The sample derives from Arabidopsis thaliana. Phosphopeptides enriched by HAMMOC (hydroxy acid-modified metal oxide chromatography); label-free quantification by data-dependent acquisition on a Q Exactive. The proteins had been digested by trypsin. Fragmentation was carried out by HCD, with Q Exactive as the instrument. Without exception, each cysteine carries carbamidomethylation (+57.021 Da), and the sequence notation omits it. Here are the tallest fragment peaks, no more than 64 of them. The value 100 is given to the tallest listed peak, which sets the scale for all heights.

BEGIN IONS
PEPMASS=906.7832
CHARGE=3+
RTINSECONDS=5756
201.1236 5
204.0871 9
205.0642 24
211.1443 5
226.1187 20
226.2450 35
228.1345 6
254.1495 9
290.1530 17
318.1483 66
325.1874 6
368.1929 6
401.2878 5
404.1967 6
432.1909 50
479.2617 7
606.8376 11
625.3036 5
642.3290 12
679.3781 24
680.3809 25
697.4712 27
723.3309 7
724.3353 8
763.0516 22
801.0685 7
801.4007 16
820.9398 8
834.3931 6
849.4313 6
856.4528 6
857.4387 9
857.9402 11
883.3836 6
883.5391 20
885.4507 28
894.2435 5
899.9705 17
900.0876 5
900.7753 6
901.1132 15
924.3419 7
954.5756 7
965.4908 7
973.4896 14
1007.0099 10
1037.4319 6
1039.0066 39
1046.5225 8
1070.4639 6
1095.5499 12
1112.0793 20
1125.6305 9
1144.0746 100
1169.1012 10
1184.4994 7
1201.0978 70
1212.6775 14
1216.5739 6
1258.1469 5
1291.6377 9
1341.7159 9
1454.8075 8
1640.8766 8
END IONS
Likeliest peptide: M[+15.9949]GINPIMM[+15.9949]SAGELESGNAGEPAKLIR
Probability: 0.80
Next best: M[+15.9949]GINPIM[+15.9949]MSAGELESGNAGEPAKLIR (0.20)
Neutral mass: 2717.328 Da
Fragment ions for the first candidate:
m/z 205.0642: b2
m/z 211.1443: internal-PI
m/z 228.1345: internal-IN
m/z 254.1495: b3-CH4SO
m/z 290.1530: a3
m/z 318.1483: b3
m/z 325.1874: internal-INP
m/z 368.1929: b4-CH4SO
m/z 401.2878: y3
m/z 404.1967: a4
m/z 432.1909: b4
m/z 606.8376: y12 2+
m/z 625.3036: b6-NH3
m/z 642.3290: b6
m/z 697.4712: y6
m/z 801.0685: y23 3+
m/z 801.4007: y23 3+ M+1
m/z 820.9398: y16 2+
m/z 856.4528: y17 2+
m/z 883.5391: y8
m/z 885.4507: parent-CH4SO 3+
m/z 899.9705: y18 2+
m/z 900.7753: parent-H2O 3+
m/z 901.1132: parent-NH3 3+
m/z 954.5756: y9
m/z 973.4896: y19 2+
m/z 1007.0099: y20-CH4SO 2+
m/z 1039.0066: y20 2+
m/z 1095.5499: y21 2+
m/z 1112.0793: y22-CH4SO 2+
m/z 1125.6305: y11
m/z 1144.0746: y22 2+
m/z 1169.1012: y23-CH4SO 2+
m/z 1201.0978: y23 2+
m/z 1212.6775: y12
m/z 1341.7159: y13
m/z 1454.8075: y14
m/z 1640.8766: y16